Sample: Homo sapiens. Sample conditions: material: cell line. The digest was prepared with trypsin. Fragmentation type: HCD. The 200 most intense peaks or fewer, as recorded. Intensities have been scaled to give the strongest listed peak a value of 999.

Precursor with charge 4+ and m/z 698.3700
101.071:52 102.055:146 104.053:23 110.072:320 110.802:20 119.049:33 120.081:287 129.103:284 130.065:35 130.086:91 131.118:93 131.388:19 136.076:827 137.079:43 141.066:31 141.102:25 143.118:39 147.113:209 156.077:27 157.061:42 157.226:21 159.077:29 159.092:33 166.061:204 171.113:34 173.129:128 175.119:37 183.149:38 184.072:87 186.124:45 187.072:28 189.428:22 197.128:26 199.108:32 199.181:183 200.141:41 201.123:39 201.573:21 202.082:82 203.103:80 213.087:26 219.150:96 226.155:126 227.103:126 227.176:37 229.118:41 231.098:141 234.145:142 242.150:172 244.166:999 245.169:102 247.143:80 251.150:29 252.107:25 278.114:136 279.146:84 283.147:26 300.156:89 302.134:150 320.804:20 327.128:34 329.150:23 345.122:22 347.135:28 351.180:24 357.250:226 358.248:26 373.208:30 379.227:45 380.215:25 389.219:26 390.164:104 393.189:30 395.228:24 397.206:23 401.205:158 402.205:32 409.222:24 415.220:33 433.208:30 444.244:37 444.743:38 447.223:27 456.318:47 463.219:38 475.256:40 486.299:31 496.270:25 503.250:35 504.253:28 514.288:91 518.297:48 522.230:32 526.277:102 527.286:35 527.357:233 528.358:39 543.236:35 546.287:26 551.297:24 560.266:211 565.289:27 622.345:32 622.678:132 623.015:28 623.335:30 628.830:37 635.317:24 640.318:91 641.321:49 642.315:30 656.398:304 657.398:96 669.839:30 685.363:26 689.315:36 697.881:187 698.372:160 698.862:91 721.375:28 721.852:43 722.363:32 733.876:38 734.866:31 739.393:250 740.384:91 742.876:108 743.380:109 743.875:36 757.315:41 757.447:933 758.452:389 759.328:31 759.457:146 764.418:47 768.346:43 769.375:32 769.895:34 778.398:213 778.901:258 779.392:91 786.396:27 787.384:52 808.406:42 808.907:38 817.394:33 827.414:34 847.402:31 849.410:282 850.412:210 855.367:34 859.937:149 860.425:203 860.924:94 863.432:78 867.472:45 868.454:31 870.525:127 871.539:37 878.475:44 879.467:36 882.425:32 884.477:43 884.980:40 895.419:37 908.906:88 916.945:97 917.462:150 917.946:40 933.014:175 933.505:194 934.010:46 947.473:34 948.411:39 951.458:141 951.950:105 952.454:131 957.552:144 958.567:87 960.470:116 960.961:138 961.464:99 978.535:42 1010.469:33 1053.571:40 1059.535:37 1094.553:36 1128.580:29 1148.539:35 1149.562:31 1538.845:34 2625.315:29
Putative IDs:
1. IQFHNVKPEYLDAYNSLTEAVLPK picked at isotope +1	0.90
Formula: C129H197N31O38
Calculated monoisotopic mass: 2788.4436 Da
Bonds covered: 19 of 23
Protein's organism: Homo sapiens
Annotated peaks: imm Q at 101.071, imm E at 102.055, imm H at 110.072, imm F at 120.081, y1-H2O at 129.103, y1-NH3 at 130.086, imm Y at 136.076, imm Y 13C at 137.079, internal AV-CO at 143.118, y1 at 147.113, internal DA-CO at 159.077, internal AV at 171.113, internal SL-CO at 173.129, internal NS-H2O at 184.072, internal DA at 187.072, internal PE-CO at 199.108, internal SL at 201.123, internal NS at 202.082, internal TE-CO at 203.103, internal TE-H2O at 213.087, y2-H2O at 226.155, internal PE at 227.103, internal LD at 229.118, internal TE at 231.098, b2 at 242.150, y2 at 244.166, y2 13C at 245.169, internal HN at 252.107, internal YN at 278.114, internal LDA at 300.156, internal TEA at 302.134, internal HNV at 351.180, y3 at 357.250, y7++ at 379.227, b3 at 389.219, internal PEY at 390.164, internal TEAV at 401.205, internal TEAV 13C at 402.205, internal LTEA at 415.220, y4 at 456.318, internal YLDA at 463.219, internal PEYL at 503.250, internal PEYL 13C at 504.253, b4 at 526.277, y5 at 527.357, y5 13C at 528.358, b10++ at 628.830, b5 at 640.318, b5 13C at 641.321, y6 at 656.398, y6 13C at 657.398, b11++ at 685.363, internal PEYLDA at 689.315, b6-H2O at 721.375, b6-NH3 at 722.363, b12-H2O++ at 733.876, b6 at 739.393, b12++ at 742.876, b12++ 13C at 743.380, b12++ 13C2 at 743.875, y7 at 757.447, y7 13C at 758.452, y7 13C2 at 759.457, b13-NH3++ at 769.895, b13++ at 778.398, b13++ 13C at 778.901, b14++ at 859.937, y8 at 870.525, b15++ at 916.945, b16-H2O++ at 951.458, y9 at 957.552, b16++ at 960.470, b23-H2O at 2625.315